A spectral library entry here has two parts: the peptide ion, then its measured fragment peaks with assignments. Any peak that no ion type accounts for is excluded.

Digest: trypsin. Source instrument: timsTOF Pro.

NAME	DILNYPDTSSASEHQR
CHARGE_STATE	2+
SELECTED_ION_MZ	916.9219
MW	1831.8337
| ProductMz | Int. | assignment |
| --- | --- | --- |
| 342.20 | 0.03 | b3 |
| 440.24 | 0.03 | y3 |
| 456.24 | 0.11 | b4 |
| 569.28 | 0.02 | y4 |
| 591.31 | 0.10 | a5 |
| 619.31 | 0.18 | b5 |
| 656.31 | 0.02 | y5 |
| 710.31 | 0.01 | y6-NH3 |
| 727.35 | 0.02 | y6 |
| 814.38 | 0.02 | y7 |
| 901.40 | 0.07 | y8 |
| 1002.46 | 0.04 | y9 |
| 1117.49 | 0.03 | y10 |
| 1214.54 | 0.58 | y11 |
| 1377.60 | 0.27 | y12 |
| 1491.64 | 0.07 | y13 |
| 1604.72 | 0.12 | y14 |
| 1832.84 | 1.00 | p |
Match probability: 99%